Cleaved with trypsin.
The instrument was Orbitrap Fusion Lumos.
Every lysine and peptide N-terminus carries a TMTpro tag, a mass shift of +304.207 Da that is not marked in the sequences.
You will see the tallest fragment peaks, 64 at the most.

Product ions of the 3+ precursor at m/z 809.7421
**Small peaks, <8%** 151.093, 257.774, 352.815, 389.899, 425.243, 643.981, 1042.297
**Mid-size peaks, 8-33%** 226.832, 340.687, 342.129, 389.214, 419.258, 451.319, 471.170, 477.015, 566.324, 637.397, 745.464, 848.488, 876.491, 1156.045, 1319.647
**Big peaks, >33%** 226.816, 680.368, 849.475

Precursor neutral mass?
2426.204 Da, which is the difference m/z − 1.00728 multiplied by 3.

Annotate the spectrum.
342.129 internal PED, 419.258 b1, 425.243 y4^2+, 451.319 y1, 471.170 internal PEDE, 566.324 b2, 637.397 y2, 680.368 b3, 848.488 a5, 849.475 y4, 876.491 b5, 1319.647 y8

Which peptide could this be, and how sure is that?
NFNPVMTPEDEPDWK [0.99]

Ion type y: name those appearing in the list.
y1, y2, y4 and y8.

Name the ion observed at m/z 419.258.
Peak m/z 419.258 -> b1: the first residue (N), charge 1+.

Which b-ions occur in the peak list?
b1, b2, b3 and b5.